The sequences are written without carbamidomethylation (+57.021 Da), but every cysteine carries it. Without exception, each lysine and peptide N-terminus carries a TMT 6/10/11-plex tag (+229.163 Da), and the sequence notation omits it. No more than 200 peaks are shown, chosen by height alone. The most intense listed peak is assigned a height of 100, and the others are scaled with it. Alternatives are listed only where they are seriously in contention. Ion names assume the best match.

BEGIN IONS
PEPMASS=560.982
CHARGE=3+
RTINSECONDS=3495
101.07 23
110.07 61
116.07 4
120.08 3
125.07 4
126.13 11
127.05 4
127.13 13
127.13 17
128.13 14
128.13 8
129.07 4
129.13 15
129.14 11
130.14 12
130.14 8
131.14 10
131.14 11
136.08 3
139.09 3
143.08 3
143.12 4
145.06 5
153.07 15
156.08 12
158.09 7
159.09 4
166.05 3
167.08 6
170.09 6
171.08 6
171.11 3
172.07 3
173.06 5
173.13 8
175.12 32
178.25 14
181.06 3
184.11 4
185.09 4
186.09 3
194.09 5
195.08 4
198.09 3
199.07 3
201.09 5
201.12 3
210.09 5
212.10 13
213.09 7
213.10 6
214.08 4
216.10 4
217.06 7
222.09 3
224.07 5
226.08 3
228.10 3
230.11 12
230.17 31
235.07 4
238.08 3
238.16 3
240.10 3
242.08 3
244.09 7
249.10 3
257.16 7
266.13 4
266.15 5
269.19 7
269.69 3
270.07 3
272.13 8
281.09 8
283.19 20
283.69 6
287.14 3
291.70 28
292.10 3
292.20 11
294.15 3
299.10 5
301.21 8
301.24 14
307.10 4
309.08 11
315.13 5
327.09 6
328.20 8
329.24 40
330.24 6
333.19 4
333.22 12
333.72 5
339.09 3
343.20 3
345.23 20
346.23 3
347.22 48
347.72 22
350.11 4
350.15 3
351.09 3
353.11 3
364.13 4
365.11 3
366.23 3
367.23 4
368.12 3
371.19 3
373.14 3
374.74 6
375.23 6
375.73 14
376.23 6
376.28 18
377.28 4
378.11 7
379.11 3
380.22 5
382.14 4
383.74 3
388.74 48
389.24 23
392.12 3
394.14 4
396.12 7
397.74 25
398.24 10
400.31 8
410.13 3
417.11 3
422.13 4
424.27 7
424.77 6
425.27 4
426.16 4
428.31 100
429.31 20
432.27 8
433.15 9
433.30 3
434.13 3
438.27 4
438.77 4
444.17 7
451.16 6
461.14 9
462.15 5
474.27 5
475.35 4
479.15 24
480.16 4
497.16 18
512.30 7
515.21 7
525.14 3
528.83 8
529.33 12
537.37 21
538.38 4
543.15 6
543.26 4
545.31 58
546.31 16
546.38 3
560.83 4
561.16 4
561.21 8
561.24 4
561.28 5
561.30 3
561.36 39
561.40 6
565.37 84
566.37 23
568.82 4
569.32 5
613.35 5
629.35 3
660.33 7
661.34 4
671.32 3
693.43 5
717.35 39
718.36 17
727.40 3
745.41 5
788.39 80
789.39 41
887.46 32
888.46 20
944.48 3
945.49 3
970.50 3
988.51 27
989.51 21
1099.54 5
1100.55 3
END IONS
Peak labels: y1 (175.12), y3 (345.23), y4 (474.27), y5 (545.31), y6 (660.33), y7 (717.35), y8 (788.39), y9 (887.46), y10 (988.51), b1 (329.24), b2 (428.31), b3 (565.37), b3^2 (283.19), b4 (693.43), b4^2 (347.22), b5^2 (397.74), b9^2 (568.82), y1-NH3 (158.09), y2-NH3 (257.16), y3-NH3 (328.20), y10-H2O (970.50), y11-NH3 (1099.54), b5-H2O^2 (388.74), b6-H2O^2 (438.27), a1 (301.24), a2 (400.31), a3 (537.37), AG internal (129.07), VA-CO internal (143.12), GD-CO internal (145.06), VA internal (171.11), GD internal (173.06), TV-CO internal (173.13), AE internal (201.09), TV internal (201.12), QT-H2O internal (212.10), QT internal (230.11), AGD internal (244.09), HQ internal (266.13), AEA internal (272.13), AGDA internal (315.13), AEAV internal (371.19), GDAE internal (373.14), Q immonium (101.07), H immonium (110.07), whole tag (230.17), tag reporter (126.13), tag reporter (127.13), tag reporter (127.13), tag reporter (128.13), tag reporter (128.13), tag reporter (129.13), tag reporter (129.14), tag reporter (130.14), tag reporter (130.14), tag reporter (131.14), tag reporter (131.14), b3^2 isotope (283.69), b1 isotope (330.24), y3 isotope (346.23), b4^2 isotope (347.72), b5-H2O^2 isotope (389.24), b5^2 isotope (398.24), b2 isotope (429.31), b6-H2O^2 isotope (438.77), a3 isotope (538.38), y5 isotope (546.31), b3 isotope (566.37), b9^2 isotope (569.32), y6 isotope (661.34), y7 isotope (718.36), y8 isotope (789.39), y9 isotope (888.46), y10 isotope (989.51), y11-NH3 isotope (1100.55)
Likeliest peptide: VVHQTVAGDAEAVR (prob. 99%)
Calculated monoisotopic mass: 1679.9158 Da
Share of listed intensity explained: 65%
Bond coverage: 12 of 13
Organism: Desulfitobacterium hafniense
Stretches of unproven order: A12-V13

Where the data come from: Origin (species): Desulfitobacterium hafniense DCB-2. Recorded for this sample: strain: DCB-2; material: cells; extract: OFF-Gel peptide fraction; fraction: 05. The protease used was trypsin. These are HCD spectra acquired on Orbitrap Fusion Lumos.